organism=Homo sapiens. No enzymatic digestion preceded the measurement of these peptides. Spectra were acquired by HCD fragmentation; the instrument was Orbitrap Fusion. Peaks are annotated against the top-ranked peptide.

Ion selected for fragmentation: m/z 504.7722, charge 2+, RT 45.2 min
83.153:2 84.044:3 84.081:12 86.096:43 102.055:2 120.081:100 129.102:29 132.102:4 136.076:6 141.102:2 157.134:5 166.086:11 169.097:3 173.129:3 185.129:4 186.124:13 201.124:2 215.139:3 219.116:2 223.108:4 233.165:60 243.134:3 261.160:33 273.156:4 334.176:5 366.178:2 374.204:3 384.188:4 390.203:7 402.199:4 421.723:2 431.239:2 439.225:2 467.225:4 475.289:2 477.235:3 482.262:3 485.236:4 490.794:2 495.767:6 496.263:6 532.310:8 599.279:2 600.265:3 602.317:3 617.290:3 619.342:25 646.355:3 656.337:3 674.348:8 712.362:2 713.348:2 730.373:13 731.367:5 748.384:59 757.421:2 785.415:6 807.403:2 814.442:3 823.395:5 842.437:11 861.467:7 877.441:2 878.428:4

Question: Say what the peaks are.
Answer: y1 +L 132.102 | y4 +KTN 475.289 | y5 +G 532.310 | y6 +S 619.342 | y7 +E 748.384 | y8 +L 861.467 | y8++ 431.239 | b2 +FL 261.160 | b3 +E 390.203 | b4 +S 477.235 | b8 877.441 | b8++ 439.225 | y6-NH3 602.317 | y7-H2O 730.373 | a2 233.165 | precursor-H2O++ 495.767 | precursor-NH3++ 496.263 | int. GK 186.124 | int. LE-CO 215.139 | int. LE 243.134 | int. SGK 273.156 | int. SGKT 374.204 | int. ESGK 402.199 | imm. E-H2O 84.044 | imm. K-NH3 84.081 | imm. L/I 86.096 | imm. E 102.055 | imm. F 120.081

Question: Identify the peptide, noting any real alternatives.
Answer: FLESGKTNL, 99%

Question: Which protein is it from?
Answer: Probable ATP-dependent RNA helicase DDX17 (DDX17, Q92841), residues 308 to 316.

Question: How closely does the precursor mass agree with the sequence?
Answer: The error is +1.1 ppm relative to the theoretical m/z of 504.7717.

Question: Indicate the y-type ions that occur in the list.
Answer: y1, y4, y5, y6, y7 and y8.